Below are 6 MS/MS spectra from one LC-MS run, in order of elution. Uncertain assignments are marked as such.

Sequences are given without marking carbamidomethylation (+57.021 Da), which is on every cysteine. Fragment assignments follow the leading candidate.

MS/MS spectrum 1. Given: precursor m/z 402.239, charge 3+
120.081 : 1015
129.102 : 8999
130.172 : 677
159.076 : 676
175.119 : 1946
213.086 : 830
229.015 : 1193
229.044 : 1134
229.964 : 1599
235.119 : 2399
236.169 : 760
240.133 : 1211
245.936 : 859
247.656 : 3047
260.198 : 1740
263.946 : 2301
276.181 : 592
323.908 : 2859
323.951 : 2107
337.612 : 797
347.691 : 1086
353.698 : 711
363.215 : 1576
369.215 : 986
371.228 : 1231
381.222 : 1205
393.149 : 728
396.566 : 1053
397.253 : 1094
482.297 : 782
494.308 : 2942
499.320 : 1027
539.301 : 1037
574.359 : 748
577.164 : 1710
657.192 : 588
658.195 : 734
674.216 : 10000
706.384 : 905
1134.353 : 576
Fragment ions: b2-H2O (240.133), y4(2+) (247.656), y2 (260.198), b6-NH3(2+) (347.691), y6(2+) (353.698), b3-NH3 (369.215), internal-EKI (371.228), prec-NH3(3+) (396.566), y3 (397.253), b4-NH3 (482.297), y4 (494.308), b4 (499.320), y6 (706.384)
Call: KEKIPDPHKL 0.90

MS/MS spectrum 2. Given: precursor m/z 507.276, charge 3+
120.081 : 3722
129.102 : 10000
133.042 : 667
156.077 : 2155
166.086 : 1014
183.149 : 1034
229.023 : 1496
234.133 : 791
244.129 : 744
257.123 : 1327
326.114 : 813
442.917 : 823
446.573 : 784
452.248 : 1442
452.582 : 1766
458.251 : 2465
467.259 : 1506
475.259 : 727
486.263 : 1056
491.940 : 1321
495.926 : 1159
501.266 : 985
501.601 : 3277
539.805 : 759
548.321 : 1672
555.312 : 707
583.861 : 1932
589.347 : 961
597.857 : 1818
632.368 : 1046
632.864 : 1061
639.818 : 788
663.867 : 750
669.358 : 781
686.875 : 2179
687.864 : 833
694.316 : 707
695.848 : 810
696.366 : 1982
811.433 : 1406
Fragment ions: immonium F (120.081), immonium C(cam) (133.042), y1 (166.086), y2 (326.114), prec-H2O(3+) (501.266), prec-NH3(3+) (501.601), b9-NH3(2+) (539.805), b9(2+) (548.321), b10-NH3(2+) (589.347), b10(2+) (597.857), y10(2+) (639.818), b11-NH3(2+) (669.358), y11-NH3(2+) (687.864), y11(2+) (696.366), b7 (811.433)
Call: KLRNPSDRKVCF 0.99

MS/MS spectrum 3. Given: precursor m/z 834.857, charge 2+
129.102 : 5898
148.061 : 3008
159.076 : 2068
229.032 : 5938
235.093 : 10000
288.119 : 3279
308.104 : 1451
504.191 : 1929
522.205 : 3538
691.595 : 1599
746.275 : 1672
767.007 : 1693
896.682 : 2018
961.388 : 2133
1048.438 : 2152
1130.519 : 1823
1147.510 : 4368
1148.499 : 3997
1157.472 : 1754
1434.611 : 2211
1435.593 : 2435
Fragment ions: y1 (148.061), internal-TG (159.076), y2 (235.093), internal-TGE (288.119), y5-H2O (504.191), y5 (522.205), b9 (1048.438), b10 (1147.510), b13 (1434.611)
Call: KSPPCEDFSVTGESE 0.90

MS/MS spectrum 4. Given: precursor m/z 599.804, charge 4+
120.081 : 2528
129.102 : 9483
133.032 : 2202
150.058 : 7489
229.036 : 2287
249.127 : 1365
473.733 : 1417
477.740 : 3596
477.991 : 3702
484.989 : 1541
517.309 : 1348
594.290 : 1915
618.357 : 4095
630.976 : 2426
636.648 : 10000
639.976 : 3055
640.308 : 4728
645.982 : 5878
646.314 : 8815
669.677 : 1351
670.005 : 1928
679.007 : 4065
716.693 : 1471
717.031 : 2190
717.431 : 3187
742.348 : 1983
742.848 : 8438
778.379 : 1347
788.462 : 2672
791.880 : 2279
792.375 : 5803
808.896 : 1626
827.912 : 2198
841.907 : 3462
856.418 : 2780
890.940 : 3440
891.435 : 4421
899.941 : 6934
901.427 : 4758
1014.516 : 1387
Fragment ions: y1 (150.058), y2 (249.127), b16(3+) (645.982), b16(3+) iso1 (646.314), b17(3+) (679.007), b18(3+) (716.693), b18(3+) iso1 (717.031), b14(2+) (856.418), b15-H2O(2+) (890.940), b15-NH3(2+) (891.435), b15(2+) (899.941)
Call: KYQLSIHEREDSPQSHVLVM 0.90

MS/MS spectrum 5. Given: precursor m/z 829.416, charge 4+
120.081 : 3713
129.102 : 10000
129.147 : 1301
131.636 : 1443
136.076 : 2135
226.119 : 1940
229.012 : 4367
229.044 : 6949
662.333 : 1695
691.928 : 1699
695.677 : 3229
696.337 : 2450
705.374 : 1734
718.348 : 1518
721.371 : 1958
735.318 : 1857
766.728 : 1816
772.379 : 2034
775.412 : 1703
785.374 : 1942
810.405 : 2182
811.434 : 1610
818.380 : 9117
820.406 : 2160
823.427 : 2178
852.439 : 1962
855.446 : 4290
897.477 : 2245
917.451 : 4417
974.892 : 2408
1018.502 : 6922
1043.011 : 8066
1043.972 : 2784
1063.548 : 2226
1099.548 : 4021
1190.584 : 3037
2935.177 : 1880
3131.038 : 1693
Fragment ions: immonium F (120.081), b2-NH3 (226.119), b18(3+) (695.677), y7 (818.380), b8 (897.477), y8 (917.451), y9 (1018.502), b18(2+) (1043.011), b19(2+) (1099.548), b21-H2O(2+) (1190.584)
Call: KNMSVHLSPCFRDVQIGDIVTVGECRPLS 0.60

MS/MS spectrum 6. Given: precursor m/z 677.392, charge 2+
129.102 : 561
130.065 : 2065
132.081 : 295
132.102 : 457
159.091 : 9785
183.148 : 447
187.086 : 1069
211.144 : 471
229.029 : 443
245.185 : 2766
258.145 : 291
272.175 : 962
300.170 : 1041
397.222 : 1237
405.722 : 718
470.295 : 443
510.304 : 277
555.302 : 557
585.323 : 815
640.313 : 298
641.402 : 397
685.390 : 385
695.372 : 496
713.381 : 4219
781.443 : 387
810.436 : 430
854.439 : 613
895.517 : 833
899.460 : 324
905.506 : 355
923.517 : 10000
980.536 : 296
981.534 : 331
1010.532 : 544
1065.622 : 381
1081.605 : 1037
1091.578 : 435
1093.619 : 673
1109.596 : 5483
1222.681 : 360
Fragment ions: y1 (132.102), immonium W (159.091), internal-PL-CO (183.148), internal-PL (211.144), y2 (245.185), b2 (258.145), internal-LW-CO (272.175), internal-LW (300.170), internal-PLW (397.222), b8(2+) (405.722), b4 (470.295), internal-PLWL (510.304), b10(2+) (555.302), b5 (585.323), y5 (641.402), a7 (685.390), b7-H2O (695.372), b7 (713.381), b8 (810.436), a9 (895.517), b9-H2O (905.506), b9 (923.517), a10 (1081.605), b10-H2O (1091.578), b10 (1109.596), b11 (1222.681)
Call: KELVDGAPLWLL 0.99

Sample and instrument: The origin of the sample is Homo sapiens. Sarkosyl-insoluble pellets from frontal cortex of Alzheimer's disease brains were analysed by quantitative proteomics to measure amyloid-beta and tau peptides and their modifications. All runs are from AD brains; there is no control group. Protease: Lys-N. The instrument in this experiment was Orbitrap Eclipse; ions were fragmented by HCD.